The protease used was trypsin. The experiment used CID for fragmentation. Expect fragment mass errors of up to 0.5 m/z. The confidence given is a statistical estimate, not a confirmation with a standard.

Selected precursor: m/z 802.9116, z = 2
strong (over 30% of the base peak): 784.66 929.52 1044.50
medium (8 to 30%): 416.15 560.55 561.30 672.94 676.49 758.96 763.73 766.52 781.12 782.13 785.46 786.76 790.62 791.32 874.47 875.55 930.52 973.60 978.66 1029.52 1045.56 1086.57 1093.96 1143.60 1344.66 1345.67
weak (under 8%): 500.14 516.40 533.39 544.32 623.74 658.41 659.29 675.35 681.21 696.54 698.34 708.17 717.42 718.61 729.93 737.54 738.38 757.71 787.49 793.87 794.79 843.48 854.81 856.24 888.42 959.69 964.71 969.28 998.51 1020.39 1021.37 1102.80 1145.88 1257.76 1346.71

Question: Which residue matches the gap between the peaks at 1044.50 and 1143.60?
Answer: The spacing of 99.10 matches valine (V), whose residue mass is 99.07.

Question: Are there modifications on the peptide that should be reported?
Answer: Nope.

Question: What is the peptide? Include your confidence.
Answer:
  FISNVDPDDATAVLK (0.99)

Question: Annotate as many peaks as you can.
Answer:
717.42	y7
929.52	y9
1044.50	y10
1143.60	y11
1257.76	y12
1344.66	y13
672.94	y13²⁺
561.30	b5
676.49	b6
888.42	b8
1345.67	b13
544.32	b5-NH3
658.41	b6-H2O
659.29	b6-NH3
533.39	a5
793.87	p-H2O²⁺
930.52	y9 iso1
1045.56	y10 iso1
1346.71	b13 iso1

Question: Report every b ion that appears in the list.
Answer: b5, b6, b8 and b13.